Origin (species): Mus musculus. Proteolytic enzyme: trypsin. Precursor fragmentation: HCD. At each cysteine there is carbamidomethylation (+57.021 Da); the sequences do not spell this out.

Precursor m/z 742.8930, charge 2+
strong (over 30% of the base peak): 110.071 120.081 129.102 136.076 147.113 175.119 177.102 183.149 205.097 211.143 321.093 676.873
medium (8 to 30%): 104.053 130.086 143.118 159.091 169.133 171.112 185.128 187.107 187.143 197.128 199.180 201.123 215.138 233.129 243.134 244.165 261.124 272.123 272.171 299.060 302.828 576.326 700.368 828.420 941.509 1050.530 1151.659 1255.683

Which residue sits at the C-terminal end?
Lysine (K).

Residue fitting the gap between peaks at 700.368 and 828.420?
Here the gap is 128.052, a match for glutamine (Q) with its residue mass of 128.059.

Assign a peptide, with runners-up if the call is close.
GFEPLIQFAYTAK
Assignment confidence: confident, 99%

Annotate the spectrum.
[(120.081, "imm(F)"), (136.076, "imm(Y)"), (129.102, "y1-H2O"), (177.102, "a2"), (205.097, "b2"), (183.149, "int PL-CO"), (211.143, "int PL"), (147.113, "y1"), (941.509, "y8"), (201.123, "y2-NH3"), (576.326, "y10++"), (130.086, "y1-NH3"), (828.420, "y7"), (700.368, "y6")]

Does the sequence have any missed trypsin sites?
No missed sites.

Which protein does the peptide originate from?
Transcription regulator protein BACH1 (Bach1, P97302), residues 83 to 95.

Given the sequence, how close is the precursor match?
The error is +0.2 ppm relative to the theoretical m/z of 742.8928.

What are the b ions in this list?
b2.